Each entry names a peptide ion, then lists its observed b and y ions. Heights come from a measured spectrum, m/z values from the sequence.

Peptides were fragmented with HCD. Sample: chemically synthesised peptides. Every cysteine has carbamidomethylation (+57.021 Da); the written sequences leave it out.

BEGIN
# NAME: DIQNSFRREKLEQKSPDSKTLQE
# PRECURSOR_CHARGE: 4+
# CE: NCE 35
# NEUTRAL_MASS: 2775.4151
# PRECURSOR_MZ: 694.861
148.060: 44 = y_1
229.118: 12 = b_2
276.119: 21 = y_2
357.177: 5 = b_3
378.200: 2 = y_10 3+
389.203: 2 = y_3
459.232: 43 = y_8 2+
471.220: 2 = b_4
490.251: 2 = y_4
502.748: 6 = y_9 2+
506.267: 2 = b_12 3+
509.265: 6 = b_8 2+
548.953: 2 = b_13 3+
566.796: 4 = y_10 2+
573.786: 7 = b_9 2+
591.652: 32 = b_14 3+
618.346: 6 = y_5
620.662: 100 = b_15 3+
630.825: 5 = y_11 2+
637.834: 11 = b_10 2+
653.013: 3 = b_16 3+
691.355: 12 = b_17 3+
694.376: 9 = b_11 2+
695.346: 55 = y_12 2+
705.378: 22 = y_6
720.366: 9 = b_18 3+
758.897: 41 = b_12 2+
763.065: 13 = b_19 3+
796.747: 10 = b_20 3+
807.422: 4 = y_20 3+
820.405: 15 = y_7
822.926: 41 = b_13 2+
834.442: 11 = b_21 3+
861.421: 3 = b_7
886.974: 73 = b_14 2+
917.457: 33 = y_8
930.490: 12 = b_15 2+
1004.490: 8 = y_9
1036.530: 7 = b_17 2+
1144.093: 3 = b_19 2+
END

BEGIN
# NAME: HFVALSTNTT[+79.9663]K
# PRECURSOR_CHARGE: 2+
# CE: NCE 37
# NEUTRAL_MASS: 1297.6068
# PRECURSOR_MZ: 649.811
147.113: 11 = y_1
285.135: 100 = b_2
384.203: 21 = b_3
429.174: 2 = y_3
455.240: 16 = b_4
543.217: 3 = y_4
568.324: 16 = b_5
644.265: 3 = y_5
655.356: 4 = b_6
731.297: 5 = y_6
756.404: 6 = b_7
870.447: 5 = b_8
915.418: 5 = y_8
971.495: 2 = b_9
1014.487: 8 = y_9
1161.555: 4 = y_10
END

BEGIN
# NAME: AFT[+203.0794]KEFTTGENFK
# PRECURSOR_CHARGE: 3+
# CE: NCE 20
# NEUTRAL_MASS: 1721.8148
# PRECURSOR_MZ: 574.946
219.113: 28 = b_2
408.224: 16 = y_3
594.288: 24 = y_5
600.798: 21 = y_10 2+
651.335: 100 = b_4
695.336: 28 = y_6
752.862: 61 = y_11 2+
796.384: 19 = y_7
943.452: 19 = y_8
1072.495: 30 = y_9
END

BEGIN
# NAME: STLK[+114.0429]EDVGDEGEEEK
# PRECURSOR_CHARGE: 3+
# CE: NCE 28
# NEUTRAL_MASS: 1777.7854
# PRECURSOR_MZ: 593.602
147.113: 5 = y_1
189.087: 30 = b_2
276.155: 8 = y_2
302.171: 2 = b_3
360.656: 2 = y_6 2+
394.693: 4 = b_6 2+
405.198: 8 = y_3
418.169: 3 = y_7 2+
444.227: 2 = b_7 2+
446.680: 4 = y_8 2+
496.214: 6 = y_9 2+
530.251: 1 = b_9 2+
534.241: 5 = y_4
544.309: 7 = b_4
591.262: 47 = y_5
618.249: 1 = y_11 2+
673.352: 5 = b_5
720.305: 33 = y_6
739.318: 53 = y_12 2+
788.378: 22 = b_6
795.860: 67 = y_13 2+
835.332: 25 = y_7
846.384: 4 = y_14 2+
887.447: 7 = b_7
892.353: 100 = y_8
944.468: 3 = b_8
991.421: 11 = y_9
1059.495: 3 = b_9
1106.448: 11 = y_10
1235.491: 13 = y_11
END

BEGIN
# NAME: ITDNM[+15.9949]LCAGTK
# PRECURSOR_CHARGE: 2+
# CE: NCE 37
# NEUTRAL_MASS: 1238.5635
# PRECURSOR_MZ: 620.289
147.113: 25 = y_1
215.139: 31 = b_2
248.160: 17 = y_2
305.182: 48 = y_3
376.219: 61 = y_4
398.688: 4 = y_7 2+
444.209: 4 = b_4
455.710: 3 = y_8 2+
513.223: 1 = y_9 2+
536.250: 100 = y_5
591.244: 7 = b_5
649.334: 63 = y_6
796.369: 19 = y_7
910.412: 18 = y_8
992.418: 2 = b_9
1025.439: 18 = y_9
1126.487: 15 = y_10
END

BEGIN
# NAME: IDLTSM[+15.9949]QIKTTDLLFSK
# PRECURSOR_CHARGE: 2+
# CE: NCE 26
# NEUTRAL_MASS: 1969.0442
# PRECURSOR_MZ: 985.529
147.113: 33 = y_1
234.145: 83 = y_2
381.213: 100 = y_3
494.297: 33 = y_4
607.381: 50 = y_5
682.342: 33 = b_12 2+
738.884: 17 = b_13 2+
764.408: 17 = y_13 2+
805.376: 33 = b_7
814.932: 50 = y_14 2+
871.474: 100 = y_15 2+
918.460: 33 = b_8
924.504: 50 = y_8
928.987: 17 = y_16 2+
1052.599: 67 = y_9
1165.683: 33 = y_10
1363.677: 33 = b_12
1589.845: 33 = b_14
END

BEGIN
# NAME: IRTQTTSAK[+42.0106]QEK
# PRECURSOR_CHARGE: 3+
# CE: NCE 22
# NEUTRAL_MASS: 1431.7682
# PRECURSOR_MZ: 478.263
147.113: 4 = y_1
250.153: 3 = b_4 2+
270.192: 3 = b_2
276.155: 3 = y_2
287.663: 3 = y_4 2+
300.677: 13 = b_5 2+
323.182: 9 = y_5 2+
351.201: 13 = b_6 2+
366.698: 25 = y_6 2+
394.717: 4 = b_7 2+
404.214: 9 = y_3
417.222: 13 = y_7 2+
430.235: 2 = b_8 2+
467.746: 3 = y_8 2+
499.299: 14 = b_4
515.288: 3 = b_9 2+
574.320: 29 = y_4
579.317: 2 = b_10 2+
600.346: 22 = b_5
643.839: 3 = b_11 2+
645.357: 36 = y_5
660.349: 2 = y_11 2+
701.394: 14 = b_6
732.389: 100 = y_6
788.426: 5 = b_7
833.436: 17 = y_7
859.463: 2 = b_8
934.484: 3 = y_8
END

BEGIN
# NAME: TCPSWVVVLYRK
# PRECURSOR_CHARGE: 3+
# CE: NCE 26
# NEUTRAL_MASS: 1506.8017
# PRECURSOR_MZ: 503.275
147.113: 5 = y_1
262.086: 21 = b_2
339.719: 1 = y_5 2+
389.253: 1 = y_6 2+
438.787: 1 = y_7 2+
466.277: 6 = y_3
531.827: 4 = y_8 2+
575.343: 4 = y_9 2+
579.361: 10 = y_4
623.869: 100 = y_10 2+
678.430: 15 = y_5
703.884: 4 = y_11 2+
731.318: 3 = b_6
777.498: 15 = y_6
830.387: 2 = b_7
876.567: 4 = y_7
1062.646: 2 = y_8
1149.678: 1 = y_9
END

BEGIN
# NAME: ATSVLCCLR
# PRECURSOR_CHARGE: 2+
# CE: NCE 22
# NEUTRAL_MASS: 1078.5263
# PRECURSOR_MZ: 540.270
173.092: 35 = b_2
175.119: 10 = y_1
260.124: 6 = b_3
288.203: 4 = y_2
359.193: 19 = b_4
361.178: 16 = y_5 2+
410.712: 5 = y_6 2+
448.234: 16 = y_3
454.228: 42 = y_7 2+
472.277: 12 = b_5
504.752: 16 = y_8 2+
608.264: 79 = y_4
632.307: 2 = b_6
721.348: 100 = y_5
820.417: 22 = y_6
905.422: 2 = b_8
907.449: 56 = y_7
END

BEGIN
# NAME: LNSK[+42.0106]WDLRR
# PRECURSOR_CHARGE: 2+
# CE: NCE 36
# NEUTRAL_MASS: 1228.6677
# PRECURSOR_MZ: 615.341
175.119: 100 = y_1
228.134: 45 = b_2
315.166: 14 = b_3
331.220: 2 = y_2
373.209: 9 = y_5 2+
444.304: 50 = y_3
450.235: 6 = b_7 2+
458.262: 16 = y_6 2+
485.272: 8 = b_4
501.778: 40 = y_7 2+
558.799: 50 = y_8 2+
559.331: 13 = y_4
671.351: 4 = b_5
745.410: 12 = y_5
786.378: 8 = b_6
915.516: 2 = y_6
1002.548: 8 = y_7
1055.563: 21 = b_8
1116.591: 2 = y_8
END

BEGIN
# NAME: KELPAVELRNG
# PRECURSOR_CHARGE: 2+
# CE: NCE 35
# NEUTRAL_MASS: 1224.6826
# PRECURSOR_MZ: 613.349
190.082: 1 = y_2
258.145: 19 = b_2
346.183: 4 = y_3
371.229: 48 = b_3
428.238: 29 = y_8 2+
459.267: 21 = y_4
484.780: 7 = y_9 2+
588.310: 9 = y_5
638.387: 1 = b_6
687.378: 9 = y_6
758.416: 12 = y_7
855.468: 100 = y_8
968.552: 19 = y_9
1097.595: 6 = y_10
END

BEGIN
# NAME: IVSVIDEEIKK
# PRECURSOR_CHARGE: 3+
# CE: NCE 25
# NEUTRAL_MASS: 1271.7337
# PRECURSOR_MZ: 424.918
147.113: 5 = y_1
213.160: 24 = b_2
275.208: 5 = y_2
300.192: 5 = b_3
323.692: 2 = y_5 2+
381.206: 2 = y_6 2+
388.292: 4 = y_3
399.260: 1 = b_4
437.748: 28 = y_7 2+
487.282: 12 = y_8 2+
517.334: 4 = y_4
530.798: 100 = y_9 2+
580.332: 32 = y_10 2+
646.377: 10 = y_5
761.404: 31 = y_6
874.488: 50 = y_7
973.556: 4 = y_8
1060.589: 3 = y_9
END

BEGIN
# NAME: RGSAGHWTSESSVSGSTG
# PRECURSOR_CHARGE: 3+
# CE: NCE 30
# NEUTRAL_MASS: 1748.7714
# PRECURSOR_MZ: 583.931
177.087: 81 = y_2
264.119: 8 = y_3
283.643: 11 = b_6 2+
376.683: 21 = b_7 2+
408.173: 11 = y_5
427.207: 28 = b_8 2+
429.220: 9 = b_5
470.723: 15 = b_9 2+
566.279: 75 = b_6
578.760: 60 = b_11 2+
622.276: 100 = b_12 2+
671.810: 32 = b_13 2+
715.326: 26 = b_14 2+
743.837: 36 = b_15 2+
752.359: 23 = b_7
787.353: 17 = b_16 2+
853.406: 17 = b_8
END

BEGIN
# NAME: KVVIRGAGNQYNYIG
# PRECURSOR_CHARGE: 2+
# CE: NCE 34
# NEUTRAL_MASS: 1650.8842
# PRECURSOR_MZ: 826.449
189.123: 16 = y_2
228.171: 9 = b_2
327.239: 8 = b_3
448.277: 11 = b_9 2+
512.307: 44 = b_10 2+
593.838: 38 = b_11 2+
596.424: 14 = b_5
650.860: 100 = b_12 2+
724.483: 7 = b_7
732.391: 42 = b_13 2+
762.402: 17 = y_14 2+
781.504: 9 = b_8
895.547: 26 = b_9
1023.606: 34 = b_10
1186.669: 24 = b_11
1212.576: 7 = y_11
1300.712: 41 = b_12
1325.660: 9 = y_12
1424.728: 14 = y_13
1463.775: 10 = b_13
END